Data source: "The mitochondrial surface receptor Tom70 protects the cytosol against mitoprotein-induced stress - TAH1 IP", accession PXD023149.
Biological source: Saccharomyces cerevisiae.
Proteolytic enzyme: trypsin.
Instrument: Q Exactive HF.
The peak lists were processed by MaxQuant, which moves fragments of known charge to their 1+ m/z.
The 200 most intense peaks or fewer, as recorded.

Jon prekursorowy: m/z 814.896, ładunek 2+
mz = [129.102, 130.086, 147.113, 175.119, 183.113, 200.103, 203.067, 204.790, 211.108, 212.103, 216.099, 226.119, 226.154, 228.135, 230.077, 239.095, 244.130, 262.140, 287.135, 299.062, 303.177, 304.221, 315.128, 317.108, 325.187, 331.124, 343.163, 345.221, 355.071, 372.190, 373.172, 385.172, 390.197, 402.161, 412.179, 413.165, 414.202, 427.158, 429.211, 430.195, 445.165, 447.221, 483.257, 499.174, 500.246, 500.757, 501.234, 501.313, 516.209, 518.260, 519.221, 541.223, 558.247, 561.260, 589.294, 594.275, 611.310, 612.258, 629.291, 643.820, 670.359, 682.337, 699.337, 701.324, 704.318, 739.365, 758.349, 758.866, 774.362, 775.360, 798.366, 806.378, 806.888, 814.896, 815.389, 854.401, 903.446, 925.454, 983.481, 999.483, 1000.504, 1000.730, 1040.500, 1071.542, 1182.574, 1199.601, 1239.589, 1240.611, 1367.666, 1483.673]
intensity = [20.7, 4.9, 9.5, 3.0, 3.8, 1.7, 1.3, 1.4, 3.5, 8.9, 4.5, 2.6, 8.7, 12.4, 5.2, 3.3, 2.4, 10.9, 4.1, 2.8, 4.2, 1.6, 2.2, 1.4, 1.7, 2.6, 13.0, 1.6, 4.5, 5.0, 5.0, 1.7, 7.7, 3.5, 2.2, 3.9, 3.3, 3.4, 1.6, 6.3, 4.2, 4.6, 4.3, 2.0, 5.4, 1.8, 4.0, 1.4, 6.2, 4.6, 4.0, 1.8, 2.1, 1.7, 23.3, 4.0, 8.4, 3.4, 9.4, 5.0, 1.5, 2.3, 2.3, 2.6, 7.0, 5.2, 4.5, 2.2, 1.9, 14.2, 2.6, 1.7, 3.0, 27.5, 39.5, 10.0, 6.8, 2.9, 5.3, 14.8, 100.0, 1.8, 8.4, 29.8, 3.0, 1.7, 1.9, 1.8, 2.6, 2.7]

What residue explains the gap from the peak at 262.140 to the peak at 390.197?
gap=128.057; residue=glutamine (Q); residue mass=128.059

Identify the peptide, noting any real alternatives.
LNDSQAPKADAQQN(deam)K
Conf.: 0.99
Other possibilities: none found

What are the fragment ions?
129.102,y1-H2O
130.086,y1-NH3
147.113,y1
200.103,internal QA
203.067,internal DS
211.108,b2-NH3
216.099,internal SQ
226.154,internal PK
228.135,b2
230.077,internal ND
244.130,y2-H2O
262.140,y2
287.135,internal SQA
315.128,internal DAQ
317.108,internal NDS
331.124,internal DSQ
343.163,b3
372.190,y3-H2O
373.172,y3-NH3
390.197,y3
402.161,internal DSQA
412.179,b4-H2O
413.165,b4-NH3
430.195,b4
445.165,internal NDSQ
483.257,internal PKADA
500.246,y4-H2O
500.757,y9^2
501.234,y4-NH3
518.260,y4
541.223,b5-NH3
558.247,b5
589.294,y5
611.310,internal PKADAQ
612.258,b6-NH3
629.291,b6
643.820,y12^2
701.324,y13^2
704.318,y6
758.349,y14^2
775.360,y7
806.378,parent-NH3^2
814.896,parent^2
903.446,y8
983.481,y9-NH3
1000.504,y9
1040.500,b10
1071.542,y10
1182.574,y11-NH3
1199.601,y11
1239.589,b12
1367.666,b13

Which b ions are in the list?
b2, b3, b4, b5, b6, b10, b12 and b13.